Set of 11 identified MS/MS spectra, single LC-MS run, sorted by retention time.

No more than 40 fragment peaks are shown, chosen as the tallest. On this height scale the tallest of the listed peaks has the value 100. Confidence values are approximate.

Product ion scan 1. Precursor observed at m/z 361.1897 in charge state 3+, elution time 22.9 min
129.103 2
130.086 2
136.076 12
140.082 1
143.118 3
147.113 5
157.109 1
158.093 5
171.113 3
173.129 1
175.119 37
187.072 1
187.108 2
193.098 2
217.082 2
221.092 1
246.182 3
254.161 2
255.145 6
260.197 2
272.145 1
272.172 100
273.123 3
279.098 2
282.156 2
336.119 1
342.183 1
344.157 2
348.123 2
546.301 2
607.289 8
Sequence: GMIPHNSLGR, 0.90
Explained intensity: 21%
Order taken from the database: G1-P4, N6-G9
Fragment annotation:
y1-18 157.109
y1-17 158.093
y1 175.119
y6^2 342.183
y5 546.301

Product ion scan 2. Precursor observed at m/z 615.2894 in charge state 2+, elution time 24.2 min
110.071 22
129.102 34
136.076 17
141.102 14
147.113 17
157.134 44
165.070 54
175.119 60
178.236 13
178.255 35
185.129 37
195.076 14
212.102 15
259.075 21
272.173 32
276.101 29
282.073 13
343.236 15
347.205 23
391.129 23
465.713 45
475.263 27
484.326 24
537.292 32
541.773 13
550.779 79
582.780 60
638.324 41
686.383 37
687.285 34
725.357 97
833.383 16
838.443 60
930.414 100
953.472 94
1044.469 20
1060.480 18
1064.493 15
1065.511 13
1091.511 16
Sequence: M[Oxidation]QDLSYQATR with an M+1 precursor, 0.90; alternatively QM[Oxidation]MHSDVLPR, 0.05
More than one sequence is compatible with the scan.
Explained intensity: 38%
Order taken from the database: M1-Q2, A8-T9
Fragment annotation for the leading candidate:
Imm-Y 136.076
y1 175.119
b2-64 212.102
b2-17 259.075
b2 276.101
y3 347.205
b3 391.129
y4 475.263
y5 638.324
y6 725.357
y7 838.443
y8 953.472
y9-17 1064.493

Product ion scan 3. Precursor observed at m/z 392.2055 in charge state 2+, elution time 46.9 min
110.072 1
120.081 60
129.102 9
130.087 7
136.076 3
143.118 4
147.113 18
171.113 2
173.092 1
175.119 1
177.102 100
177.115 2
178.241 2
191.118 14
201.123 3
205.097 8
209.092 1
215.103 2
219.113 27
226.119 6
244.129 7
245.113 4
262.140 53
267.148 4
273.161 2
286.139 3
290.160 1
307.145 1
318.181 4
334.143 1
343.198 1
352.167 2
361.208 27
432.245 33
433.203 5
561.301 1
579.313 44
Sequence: GFFAVDK, 0.99
Explained intensity: 93%
Order taken from the database: G1-F2
Fragment annotation:
Imm-F 120.081
y1-18 129.102
y1-17 130.087
int. AV-28 143.118
y1 147.113
int. AV 171.113
a2 177.102
int. FA-28 191.118
b2 205.097
int. VD 215.103
int. FA 219.113
y2-18 244.129
y2-17 245.113
y2 262.140
int. AVD 286.139
y5^2 290.160
int. FAV 318.181
y3-18 343.198
b3 352.167
y3 361.208
y4 432.245
y5-18 561.301
y5 579.313

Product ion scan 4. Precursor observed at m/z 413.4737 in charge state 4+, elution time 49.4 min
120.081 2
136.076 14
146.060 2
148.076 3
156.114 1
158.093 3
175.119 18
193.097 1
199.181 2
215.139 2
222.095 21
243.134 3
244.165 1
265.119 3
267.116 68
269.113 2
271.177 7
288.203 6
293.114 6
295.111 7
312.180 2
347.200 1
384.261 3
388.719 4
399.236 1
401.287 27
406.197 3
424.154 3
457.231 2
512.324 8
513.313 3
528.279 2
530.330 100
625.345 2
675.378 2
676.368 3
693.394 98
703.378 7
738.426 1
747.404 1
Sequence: RLEEFTHLLAEHR, 0.90
Explained intensity: 7%
Order taken from the database: R1-E3, F5-H7, L9-E11
Fragment annotation:
Imm-F 120.081
y1-17 158.093
y1 175.119
y2 312.180
b3 399.236
b7^2 457.231
b4 528.279
y5 625.345
y6 738.426

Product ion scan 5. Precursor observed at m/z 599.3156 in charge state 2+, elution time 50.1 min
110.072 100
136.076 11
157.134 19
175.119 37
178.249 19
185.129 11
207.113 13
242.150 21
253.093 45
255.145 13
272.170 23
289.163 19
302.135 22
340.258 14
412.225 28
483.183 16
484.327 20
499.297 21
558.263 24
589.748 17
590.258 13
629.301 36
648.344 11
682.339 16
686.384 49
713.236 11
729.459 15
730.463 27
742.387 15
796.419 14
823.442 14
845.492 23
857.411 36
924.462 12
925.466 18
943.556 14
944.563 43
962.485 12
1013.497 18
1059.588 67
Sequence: ALGVDIAGPDGGR, 0.99
Explained intensity: 25%
Order taken from the database: A1-L2, G8-D10
Fragment annotation:
a2 157.134
y1 175.119
b2 185.129
b3 242.150
y3 289.163
y6 558.263
y7 629.301
y8 742.387
y9 857.411
y11 1013.497

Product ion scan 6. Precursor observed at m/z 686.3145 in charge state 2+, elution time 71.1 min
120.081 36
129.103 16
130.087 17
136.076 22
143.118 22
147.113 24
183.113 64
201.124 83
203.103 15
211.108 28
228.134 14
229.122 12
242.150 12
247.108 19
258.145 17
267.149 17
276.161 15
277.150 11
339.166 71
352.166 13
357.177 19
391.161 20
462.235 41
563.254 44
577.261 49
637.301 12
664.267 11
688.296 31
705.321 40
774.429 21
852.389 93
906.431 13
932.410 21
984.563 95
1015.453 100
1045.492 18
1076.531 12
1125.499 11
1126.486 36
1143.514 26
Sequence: EVQYFQDWEK, 0.99
Explained intensity: 69%
Order taken from the database: E1-V2, W8-E9
Fragment annotation:
Imm-F 120.081
y1-18 129.103
y1-17 130.087
Imm-Y 136.076
y1 147.113
a2 201.124
b2-18 211.108
int. VQ 228.134
b2 229.122
y2-18 258.145
b3-18 339.166
b3 357.177
int. FQD 391.161
y3 462.235
y8-18^2 563.254
y4 577.261
y5-17 688.296
y5 705.321
y6 852.389
y7 1015.453
y8-18 1125.499
y8-17 1126.486
y8 1143.514

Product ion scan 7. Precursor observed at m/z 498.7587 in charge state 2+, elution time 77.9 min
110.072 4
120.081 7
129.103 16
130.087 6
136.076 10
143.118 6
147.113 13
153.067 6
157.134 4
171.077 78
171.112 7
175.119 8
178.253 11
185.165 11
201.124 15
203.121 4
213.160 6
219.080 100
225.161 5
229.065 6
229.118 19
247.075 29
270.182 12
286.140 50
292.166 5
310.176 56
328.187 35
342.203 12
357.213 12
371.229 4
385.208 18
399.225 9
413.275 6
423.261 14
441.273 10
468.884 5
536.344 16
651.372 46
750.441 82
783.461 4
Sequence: DMVDLIYK, 0.99
Explained intensity: 64%
Order taken from the database: D1-M2
Fragment annotation:
y1-18 129.103
y1-17 130.087
Imm-Y 136.076
y1 147.113
int. DL-28 201.124
a2 219.080
b2-18 229.065
int. DL 229.118
b2 247.075
y2-18 292.166
y2 310.176
int. VDL 328.187
int. DLI 342.203
y3 423.261
int. VDLI 441.273
y4 536.344
y5 651.372
y6 750.441

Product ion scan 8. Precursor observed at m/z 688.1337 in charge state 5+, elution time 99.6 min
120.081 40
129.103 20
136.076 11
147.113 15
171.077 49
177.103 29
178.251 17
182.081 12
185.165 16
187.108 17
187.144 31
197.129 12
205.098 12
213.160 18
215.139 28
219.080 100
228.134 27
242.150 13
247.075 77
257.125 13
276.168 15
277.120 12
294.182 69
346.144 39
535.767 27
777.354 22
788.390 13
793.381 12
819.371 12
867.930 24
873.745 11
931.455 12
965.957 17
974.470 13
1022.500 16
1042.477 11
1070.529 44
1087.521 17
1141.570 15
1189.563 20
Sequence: DMVLTLQQMGFEIEASHHEVAPGQHEIDFK, 0.90
Explained intensity: 71%
Order taken from the database: D1-M2, L4-E12, I13-H17, H18-V20, P22-Q24, H25-D28
Fragment annotation:
Imm-F 120.081
y1-18 129.103
y1 147.113
int. GF-28 177.103
int. VL-28 185.165
int. LT-28 187.144
int. LT-18 197.129
int. GF 205.098
int. VL 213.160
int. LT 215.139
a2 219.080
int. LQ 242.150
b2 247.075
int. QQ 257.125
y2-18 276.168
int. FE 277.120
y2 294.182
b3 346.144
y9^2 535.767
y6 788.390
b17^2 965.957
y18^2 1022.500
y9 1070.529
y10 1141.570

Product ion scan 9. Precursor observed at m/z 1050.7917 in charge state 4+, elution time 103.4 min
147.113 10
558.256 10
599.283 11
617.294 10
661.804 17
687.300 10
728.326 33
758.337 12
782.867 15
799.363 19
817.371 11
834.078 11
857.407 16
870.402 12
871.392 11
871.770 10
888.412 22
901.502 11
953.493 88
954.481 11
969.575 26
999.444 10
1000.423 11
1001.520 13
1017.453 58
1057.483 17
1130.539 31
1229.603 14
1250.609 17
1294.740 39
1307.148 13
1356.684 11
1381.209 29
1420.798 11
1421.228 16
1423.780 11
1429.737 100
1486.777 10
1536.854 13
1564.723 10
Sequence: EPIYNEAAEIVIPPAYEEAVAEHQLEPIDRPEVEIVK, 0.90
Explained intensity: 76%
Order taken from the database: E1-N5, E6-A7, P14-E22, H23-Q24, P27-D29, R30-V36
Fragment annotation:
y1 147.113
int. PPAYE 558.256
b5-18 599.283
b5 617.294
int. PPAYEE 687.300
b6-18 728.326
b7-18 799.363
b7 817.371
b8-18 870.402
b8-17 871.392
b8 888.412
y15^2 901.502
y25^3 953.493
y8 969.575
b9-18 999.444
b9-17 1000.423
b9 1017.453
b10 1130.539
b11 1229.603
y11 1294.740
y24^2 1381.209
y25-17^2 1421.228
y12 1423.780
y25^2 1429.737
y13 1536.854

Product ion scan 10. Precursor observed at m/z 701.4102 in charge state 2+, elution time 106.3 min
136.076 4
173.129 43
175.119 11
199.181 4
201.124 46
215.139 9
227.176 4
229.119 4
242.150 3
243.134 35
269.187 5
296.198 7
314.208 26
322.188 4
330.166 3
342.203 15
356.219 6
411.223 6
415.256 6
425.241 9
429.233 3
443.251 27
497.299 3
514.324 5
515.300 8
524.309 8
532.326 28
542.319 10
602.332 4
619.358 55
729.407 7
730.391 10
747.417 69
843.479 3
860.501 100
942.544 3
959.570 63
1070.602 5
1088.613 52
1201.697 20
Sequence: SLLEVLQSPLFR, 0.99
Explained intensity: 97%
Order taken from the database: S1-L2, P9-L10
Fragment annotation:
a2 173.129
y1 175.119
int. LL-28 199.181
b2 201.124
int. LE-28 215.139
int. LL 227.176
int. EV 229.119
int. LQ 242.150
int. LE 243.134
b3-18 296.198
b3 314.208
y2 322.188
int. LEV 342.203
int. LLE 356.219
a4 415.256
b4-18 425.241
b4 443.251
a5 514.324
y4-17 515.300
b5-18 524.309
y4 532.326
b5 542.319
y5-17 602.332
y5 619.358
y6-18 729.407
y6-17 730.391
y6 747.417
y7-17 843.479
y7 860.501
y8-17 942.544
y8 959.570
y9-18 1070.602
y9 1088.613
y10 1201.697

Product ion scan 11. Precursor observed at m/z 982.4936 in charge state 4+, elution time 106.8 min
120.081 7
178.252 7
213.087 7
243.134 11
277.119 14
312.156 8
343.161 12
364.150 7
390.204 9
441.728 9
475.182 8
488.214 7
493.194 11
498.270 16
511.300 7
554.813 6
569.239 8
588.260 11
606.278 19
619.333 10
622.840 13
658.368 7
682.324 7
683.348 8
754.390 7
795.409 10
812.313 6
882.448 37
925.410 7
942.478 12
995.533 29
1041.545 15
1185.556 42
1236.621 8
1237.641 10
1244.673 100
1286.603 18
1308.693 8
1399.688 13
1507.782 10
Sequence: IGHFVEAQILEALGVDYIDESEVLTPADEDFHINK, 0.90
Explained intensity: 42%
Order taken from the database: I1-E6, L13-V23, P26-D30, H32-K35
Fragment annotation:
Imm-F 120.081
int. LE 243.134
b8^2 441.728
b9^2 498.270
y4 511.300
b10^2 554.813
b11^2 619.333
y5 658.368
b6 683.348
b7 754.390
b8 882.448
b9 995.533
y10 1185.556
y11 1286.603
b12 1308.693
y12 1399.688

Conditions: Sample species: Moorella thermoacetica ATCC 39073. Recorded for this sample: strain: ATCC 39073. Protein cleavage by trypsin. MS2 spectra: HCD, acquired on Orbitrap Fusion Lumos.